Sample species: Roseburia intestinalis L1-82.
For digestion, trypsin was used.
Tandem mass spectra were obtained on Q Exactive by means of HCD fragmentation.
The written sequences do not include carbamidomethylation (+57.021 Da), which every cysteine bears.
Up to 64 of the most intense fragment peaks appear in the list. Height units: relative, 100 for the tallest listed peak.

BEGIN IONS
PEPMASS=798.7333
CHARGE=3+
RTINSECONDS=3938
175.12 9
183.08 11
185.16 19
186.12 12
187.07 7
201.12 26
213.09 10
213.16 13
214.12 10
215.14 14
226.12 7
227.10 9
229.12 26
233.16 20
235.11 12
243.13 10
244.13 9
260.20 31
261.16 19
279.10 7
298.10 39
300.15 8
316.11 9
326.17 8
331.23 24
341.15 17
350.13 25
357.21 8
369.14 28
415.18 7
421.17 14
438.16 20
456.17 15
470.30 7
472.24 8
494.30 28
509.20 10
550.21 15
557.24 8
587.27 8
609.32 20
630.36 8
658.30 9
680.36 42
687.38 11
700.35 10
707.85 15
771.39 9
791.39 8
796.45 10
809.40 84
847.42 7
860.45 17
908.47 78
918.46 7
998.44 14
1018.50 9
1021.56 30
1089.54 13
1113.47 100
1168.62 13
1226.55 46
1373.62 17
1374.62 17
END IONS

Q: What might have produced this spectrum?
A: (-17.03)-QADASADDKIDIFLVEADYALK, probability 99%

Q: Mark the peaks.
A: b11 at 1113.47, y7 at 809.40, y8 at 908.47, b12 at 1226.55, y6 at 680.36, b3 at 298.10, y2 at 260.20, y9 at 1021.56, b4 at 369.14, y4 at 494.30, int. ID at 229.12, int. ID-CO at 201.12, int. ADY at 350.13, y3 at 331.23, int. IF-CO at 233.16, y5 at 609.32, b5-H2O at 438.16, int. IF at 261.16, int. LV-CO at 185.16, a4 at 341.15, b13 13C at 1374.62, b13 at 1373.62, b5 at 456.17, int. ADYA at 421.17, b10 at 998.44, y10 at 1168.62, int. LV at 213.16, int. YA at 235.11, b2 at 183.08, b6-H2O at 509.20, int. DK at 244.13, int. EAD at 316.11, b11++ at 557.24, int. DDKI at 472.24, y7-H2O at 791.39, int. VEA at 300.15, int. DKI at 357.21, int. DY at 279.10, int. KIDI at 470.30, int. VEAD at 415.18, int. AD at 187.07